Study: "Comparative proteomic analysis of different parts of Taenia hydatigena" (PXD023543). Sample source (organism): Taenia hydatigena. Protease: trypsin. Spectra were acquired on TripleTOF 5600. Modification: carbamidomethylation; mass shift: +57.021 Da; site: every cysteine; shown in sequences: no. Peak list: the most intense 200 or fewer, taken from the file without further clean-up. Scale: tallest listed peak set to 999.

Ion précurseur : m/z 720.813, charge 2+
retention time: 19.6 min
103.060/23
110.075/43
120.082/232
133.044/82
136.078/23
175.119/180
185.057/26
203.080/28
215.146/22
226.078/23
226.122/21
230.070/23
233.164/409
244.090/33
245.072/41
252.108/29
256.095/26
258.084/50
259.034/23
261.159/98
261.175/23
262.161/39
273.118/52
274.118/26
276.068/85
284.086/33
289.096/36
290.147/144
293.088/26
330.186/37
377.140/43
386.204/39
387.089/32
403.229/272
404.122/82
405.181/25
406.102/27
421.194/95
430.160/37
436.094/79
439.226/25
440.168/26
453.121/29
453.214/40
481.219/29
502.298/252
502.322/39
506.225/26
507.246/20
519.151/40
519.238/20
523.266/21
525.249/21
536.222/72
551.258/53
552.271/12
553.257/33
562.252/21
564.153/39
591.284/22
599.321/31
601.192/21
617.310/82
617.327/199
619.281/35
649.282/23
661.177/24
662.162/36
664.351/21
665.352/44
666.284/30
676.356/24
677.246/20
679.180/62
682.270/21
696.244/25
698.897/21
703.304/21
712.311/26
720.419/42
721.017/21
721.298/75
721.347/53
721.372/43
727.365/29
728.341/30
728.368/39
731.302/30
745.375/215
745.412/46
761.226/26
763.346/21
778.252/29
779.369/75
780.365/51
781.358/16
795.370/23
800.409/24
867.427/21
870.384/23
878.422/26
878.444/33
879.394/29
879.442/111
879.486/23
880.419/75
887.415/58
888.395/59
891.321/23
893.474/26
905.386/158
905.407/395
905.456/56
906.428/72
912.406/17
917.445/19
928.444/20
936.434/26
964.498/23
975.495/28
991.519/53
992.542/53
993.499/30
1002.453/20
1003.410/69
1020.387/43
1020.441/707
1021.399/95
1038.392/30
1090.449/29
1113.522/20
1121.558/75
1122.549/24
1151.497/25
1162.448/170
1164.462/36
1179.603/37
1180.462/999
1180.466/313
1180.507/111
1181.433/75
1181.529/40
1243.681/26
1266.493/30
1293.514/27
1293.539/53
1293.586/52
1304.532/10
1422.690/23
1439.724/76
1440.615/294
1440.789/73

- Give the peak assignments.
  175.119: y1, 290.147: y2, 403.229: y3, 502.298: y4, 617.327: y5, 745.375: y6, 905.407: y7, 453.214: y7^2, 1020.441: y8, 1180.466: y9, 1293.539: y10, 261.159: b2, 421.194: b3, 536.222: b4, 696.244: b5, 1038.392: b8, 1151.497: b9, 1266.493: b10, 273.118: y2-NH3, 386.204: y3-NH3, 599.321: y5-H2O, 727.365: y6-H2O, 728.368: y6-NH3, 887.415: y7-H2O, 888.395: y7-NH3, 1003.410: y8-NH3, 1162.448: y9-H2O, 1020.387: b8-H2O, 233.164: a2, 712.311: p-NH3^2, 1440.615: p, 289.096: int CQ, 404.122: int DCQ, 436.094: int CDC, 519.151: int DCQD, 564.153: int CDCQ, 120.082: Imm-F, 133.044: Imm-C(cam), 262.161: b2 M+1

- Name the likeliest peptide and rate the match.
  FLCDCQDVLDR - 99%

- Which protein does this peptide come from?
  Spectrin beta chain (TcWFU_001393, A0ABR4QQL5, Taenia crassiceps), residues 1845 to 1855; it is shared, with other genes numbering 2.

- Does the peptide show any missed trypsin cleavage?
  The peptide contains none.